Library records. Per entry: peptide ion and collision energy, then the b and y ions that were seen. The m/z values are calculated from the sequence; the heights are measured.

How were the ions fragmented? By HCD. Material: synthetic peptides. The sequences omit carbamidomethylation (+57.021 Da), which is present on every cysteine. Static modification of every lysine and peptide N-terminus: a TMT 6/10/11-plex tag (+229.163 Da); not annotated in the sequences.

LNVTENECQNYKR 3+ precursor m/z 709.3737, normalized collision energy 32
175.119 44 y1+
266.692 2 y2++
343.254 53 b1+
348.224 7 y3++
405.245 9 y4++
457.297 37 b2+
469.274 9 y5++
532.377 2 y2+
549.290 91 y6++
556.366 40 b3+
613.811 12 y7++
657.413 28 b4+
670.833 60 y8++
735.354 14 y9++
785.878 51 y10++
786.456 37 b5+
809.483 7 y4+
835.412 30 y11++
892.433 100 y12++
900.499 19 b6+
937.542 5 y5+
976.501 56 b12++
1029.541 35 b7+
1189.572 7 b8+
1317.631 2 b9+
1340.658 5 y8+

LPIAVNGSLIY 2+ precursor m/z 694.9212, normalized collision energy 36
182.081 8 y1+
295.165 9 y2+
343.254 23 b1+
440.307 2 b2+
553.391 21 b3+
624.428 100 b4+
723.497 63 b5+
837.540 12 b6+
894.561 10 b7+
981.593 47 b8+
1094.677 16 b9+

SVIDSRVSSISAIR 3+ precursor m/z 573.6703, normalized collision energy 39
175.119 19 y1+
317.202 5 b1+
359.240 1 y3+
416.271 8 b2+
444.261 3 b6++
446.272 4 y4+
529.355 5 b3+
538.315 100 y10++
559.356 2 y5+
580.827 3 b9++
637.369 2 b10++
644.382 37 b4+
646.388 5 y6+
680.885 6 b11++
701.904 1 y13++
716.404 7 b12++
731.414 1 b5+
733.420 9 y7+
772.946 2 b13++
832.489 5 y8+

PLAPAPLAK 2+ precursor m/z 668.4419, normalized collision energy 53
327.223 23 b1+
329.228 3 y4++
376.276 44 y1+
440.307 100 b2+
447.313 37 y2+
511.344 39 b3+
560.397 9 y3+
608.397 4 b4+
657.450 24 y4+
679.434 4 b5+
728.487 3 y5+
825.540 2 y6+

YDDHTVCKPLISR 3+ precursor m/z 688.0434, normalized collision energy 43
175.119 59 y1+
262.151 14 y2+
380.677 20 b4++
393.234 11 b1+
431.201 14 b5++
508.260 32 b2+
551.834 7 y7++
585.372 34 y5+
623.287 100 b3+
720.421 15 y10++
760.346 15 b4+
835.448 6 y12++
861.394 8 b5+
942.630 5 y6+
960.462 6 b6+
1102.660 14 y7+
1201.729 8 y8+
1302.776 9 y9+

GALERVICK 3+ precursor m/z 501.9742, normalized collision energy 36
268.657 8 y2++
287.192 7 b1+
325.199 4 y3++
358.229 23 b2+
376.276 40 y1+
378.732 44 b5++
428.266 8 b6++
452.784 44 y5++
471.313 48 b3+
484.808 5 b7++
536.306 100 y2+
564.823 6 b8++
600.355 34 b4+
609.366 11 y8++
649.390 60 y3+
748.459 31 y4+

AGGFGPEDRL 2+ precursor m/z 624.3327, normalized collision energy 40
132.102 10 y1+
288.203 91 y2+
301.207 34 b1+
358.229 14 b2+
403.230 36 y3+
415.250 43 b3+
558.785 8 b9++
562.319 46 b4+
619.340 100 b5+
629.325 7 y5+
686.347 9 y6+
833.415 4 y7+
845.435 23 b7+
890.437 6 y8+
947.458 16 y9+
960.462 28 b8+

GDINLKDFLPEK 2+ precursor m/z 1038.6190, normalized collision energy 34
287.192 2 b1+
376.276 36 y1+
402.219 28 b2+
505.318 3 y2+
515.303 8 b3+
550.347 2 b6++
602.371 100 y3+
607.861 21 b7++
629.346 13 b4+
667.908 5 y7++
681.395 11 b8++
715.455 13 y4+
724.450 8 y8++
737.937 20 b9++
742.430 8 b5+
781.471 7 y9++
786.464 3 b10++
838.013 32 y10++
850.985 8 b11++
862.524 33 y5+
895.527 3 y11++
977.551 13 y6+
1099.688 10 b6+
1214.714 30 b7+
1334.808 5 y7+
1361.783 12 b8+
1447.892 4 y8+
1474.867 21 b9+
1561.935 1 y9+
1675.019 2 y10+
1700.962 2 b11+

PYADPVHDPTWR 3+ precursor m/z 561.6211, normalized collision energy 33
175.119 7 y1+
361.198 1 y2+
406.196 64 y6++
455.730 4 y7++
462.246 1 y3+
490.286 7 b2+
504.257 29 y8++
505.269 9 b7++
559.299 100 y4+
561.323 38 b3+
562.782 18 b8++
661.833 2 b10++
674.326 23 y5+
676.350 98 b4+
773.403 9 b5+
811.385 23 y6+
872.472 24 b6+
910.453 3 y7+
1007.506 2 y8+

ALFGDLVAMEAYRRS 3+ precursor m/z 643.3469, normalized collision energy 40
262.151 6 y2+
301.207 19 b1+
326.680 12 y5++
391.201 2 y6++
414.291 24 b2+
456.721 2 y7++
492.240 5 y8++
541.774 3 y9++
561.360 11 b3+
581.315 1 y4+
598.316 28 y10++
618.381 8 b4+
652.353 4 y5+
684.340 3 y12++
733.408 100 b5+
757.875 5 y13++
781.395 2 y6+
814.417 4 y14++
833.945 2 b13++
846.492 34 b6+
912.436 2 y7+
945.561 6 b7+
983.473 5 y8+
1016.598 4 b8+
1082.541 1 y9+

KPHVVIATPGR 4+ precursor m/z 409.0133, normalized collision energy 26
165.100 4 y3++
175.119 3 y1+
215.624 1 y4++
232.140 1 y2+
274.518 13 b3+++
294.218 2 b1++
307.541 24 b4+++
307.685 1 y6++
329.193 23 y3+
340.564 19 b5+++
342.744 2 b2++
378.258 7 b6+++
401.937 2 b7+++
411.274 100 b3++
430.241 13 y4+
460.808 59 b4++
501.278 37 y5+
510.342 43 b5++
566.884 8 b6++
587.428 1 b1+
602.403 7 b7++
614.362 37 y6+
713.430 9 y7+

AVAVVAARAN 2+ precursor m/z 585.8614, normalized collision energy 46
133.061 8 y1+
204.098 2 y2+
301.207 65 b1+
360.199 9 y3+
400.276 39 b2+
431.236 5 y4+
471.313 81 b3+
484.316 8 b8++
502.273 10 y5+
570.381 100 b4+
601.342 11 y6+
669.450 47 b5+
700.410 8 y7+
740.487 19 b6+
771.447 12 y8+
811.524 7 b7+
870.516 7 y9+

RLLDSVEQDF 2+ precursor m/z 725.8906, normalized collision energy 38
166.086 20 y1+
281.113 12 y2+
386.271 8 b1+
407.753 19 b5++
409.172 3 y3+
457.287 13 b6++
521.808 51 b7++
585.838 26 b8++
612.439 4 b3+
643.351 100 b9++
727.466 34 b4+
814.498 14 b5+
913.567 11 b6+
1042.609 20 b7+
1170.668 4 b8+
1285.695 8 b9+

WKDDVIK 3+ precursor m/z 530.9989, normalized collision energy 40
376.276 43 y1+
387.257 5 b2++
416.250 11 b1+
444.771 34 b3++
489.360 25 y2+
502.284 100 b4++
551.818 17 b5++
608.361 8 b6++
703.455 23 y4+
818.482 12 y5+
888.534 3 b3+
1003.561 14 b4+
1102.630 5 b5+
1215.714 2 b6+